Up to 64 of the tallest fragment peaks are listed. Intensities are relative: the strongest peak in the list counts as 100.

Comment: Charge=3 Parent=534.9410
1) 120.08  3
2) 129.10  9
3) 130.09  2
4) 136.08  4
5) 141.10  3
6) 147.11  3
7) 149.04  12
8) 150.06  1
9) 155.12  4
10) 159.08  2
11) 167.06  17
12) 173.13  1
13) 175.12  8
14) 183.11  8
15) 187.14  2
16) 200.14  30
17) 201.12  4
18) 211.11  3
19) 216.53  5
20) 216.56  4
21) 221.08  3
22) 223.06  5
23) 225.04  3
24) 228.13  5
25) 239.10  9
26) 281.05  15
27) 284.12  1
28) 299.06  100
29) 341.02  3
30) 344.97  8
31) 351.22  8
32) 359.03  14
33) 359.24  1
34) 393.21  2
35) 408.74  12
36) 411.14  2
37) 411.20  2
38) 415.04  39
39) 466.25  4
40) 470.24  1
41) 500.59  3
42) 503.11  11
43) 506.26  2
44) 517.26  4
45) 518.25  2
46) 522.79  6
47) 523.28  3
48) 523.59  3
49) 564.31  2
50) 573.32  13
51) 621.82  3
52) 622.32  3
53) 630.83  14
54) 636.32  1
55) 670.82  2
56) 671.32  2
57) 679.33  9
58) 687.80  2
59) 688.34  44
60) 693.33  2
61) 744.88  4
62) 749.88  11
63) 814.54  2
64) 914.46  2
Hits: {"NLDDTIDDEKLRR": "99%"}
Molecular formula: C65H111N21O26
Error: +0.2 ppm
Bonds covered: 9 of 12
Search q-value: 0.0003
Protein's organism: Mus musculus
Precursor neutral mass: 1601.801 Da
Annotated peaks:
- y1, 175.12
- a2, 200.14
- b2-NH3, 211.11
- b2, 228.13
- y5++, 351.22
- y6++, 408.74
- y7++, 466.25
- y8++, 522.79
- y9-H2O++, 564.31
- y9++, 573.32
- y10-H2O++, 621.82
- y10-NH3++, 622.32
- y10++, 630.83
- y11-H2O++, 679.33
- y11++, 688.34
- y12++, 744.88
- y7-NH3, 914.46

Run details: Species: Mus musculus. The sample: strain: NRAS-mutated mouse melanoma cells; material: cultured melanoma cells; medium: HAM F-12 with 10% fetal bovine serum; extract: anti-ARAF immunoprecipitation, on-bead tryptic digest. Proteins were subjected to digestion with trypsin. Instrument = Q Exactive HF-X; fragmentation = HCD.